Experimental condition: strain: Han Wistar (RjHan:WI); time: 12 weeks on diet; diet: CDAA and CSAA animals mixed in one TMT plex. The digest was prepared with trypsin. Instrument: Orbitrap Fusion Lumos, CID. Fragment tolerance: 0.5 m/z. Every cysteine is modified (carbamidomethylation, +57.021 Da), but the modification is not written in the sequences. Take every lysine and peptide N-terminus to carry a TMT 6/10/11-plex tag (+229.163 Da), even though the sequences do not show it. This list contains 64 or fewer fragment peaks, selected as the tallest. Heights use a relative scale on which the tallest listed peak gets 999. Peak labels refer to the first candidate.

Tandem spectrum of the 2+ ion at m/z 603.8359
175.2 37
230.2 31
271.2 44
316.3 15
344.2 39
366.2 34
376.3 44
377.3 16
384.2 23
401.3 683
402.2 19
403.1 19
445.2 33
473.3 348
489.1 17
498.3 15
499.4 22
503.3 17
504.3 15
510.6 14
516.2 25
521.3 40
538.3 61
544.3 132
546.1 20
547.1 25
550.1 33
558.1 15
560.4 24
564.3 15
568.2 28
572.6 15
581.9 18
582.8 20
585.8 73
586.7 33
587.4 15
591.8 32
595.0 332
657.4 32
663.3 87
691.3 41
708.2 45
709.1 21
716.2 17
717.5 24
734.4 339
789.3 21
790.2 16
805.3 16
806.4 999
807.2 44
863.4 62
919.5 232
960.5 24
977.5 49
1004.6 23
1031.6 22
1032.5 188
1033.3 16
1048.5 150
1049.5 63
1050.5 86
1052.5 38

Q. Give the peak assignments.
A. {"175.2": "y1 +R", "401.3": "y3 +LL", "663.3": "y5 +FD", "734.4": "y6 +A", "863.4": "y7 +E", "344.2": "b1 +N", "473.3": "b2 +E", "544.3": "b3 +A", "691.3": "b4 +F", "806.4": "b5 +D", "919.5": "b6 +L", "1032.5": "b7 +L", "271.2": "y2-NH3", "384.2": "y3-NH3", "789.3": "b5-NH3", "445.2": "a2", "1004.6": "a7", "595.0": "parent-H2O 2+", "402.2": "y3 iso1", "807.2": "b5 iso1", "1033.3": "b7 iso1"}

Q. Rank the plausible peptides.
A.
1) NEAFDLLR (0.99)

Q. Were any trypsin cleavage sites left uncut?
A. No.